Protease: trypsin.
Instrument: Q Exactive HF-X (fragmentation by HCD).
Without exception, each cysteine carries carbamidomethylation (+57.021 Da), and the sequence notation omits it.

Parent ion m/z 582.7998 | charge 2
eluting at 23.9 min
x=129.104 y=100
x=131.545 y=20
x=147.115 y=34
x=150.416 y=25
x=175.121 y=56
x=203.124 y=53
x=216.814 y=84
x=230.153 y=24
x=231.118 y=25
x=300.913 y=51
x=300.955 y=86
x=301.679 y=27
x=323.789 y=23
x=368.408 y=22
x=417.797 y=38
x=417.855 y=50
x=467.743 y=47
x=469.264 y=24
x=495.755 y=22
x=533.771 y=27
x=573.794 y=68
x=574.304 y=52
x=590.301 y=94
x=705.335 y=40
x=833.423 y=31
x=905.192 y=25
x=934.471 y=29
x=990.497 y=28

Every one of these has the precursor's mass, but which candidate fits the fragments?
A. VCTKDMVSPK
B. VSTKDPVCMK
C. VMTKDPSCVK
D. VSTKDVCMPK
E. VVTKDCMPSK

Candidate C: VMTKDPSCVK. Series b and y, matched ions: 1 for A, 1 for B, 7 for C, 1 for D and 1 for E.

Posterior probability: 99%
Peak annotations:
- 129.104: y1-H2O
- 147.115: y1
- 203.124: a2
- 231.118: b2
- 467.743: y8++
- 573.794: parent-H2O++
- 590.301: y5
- 705.335: y6
- 833.423: y7
- 934.471: y8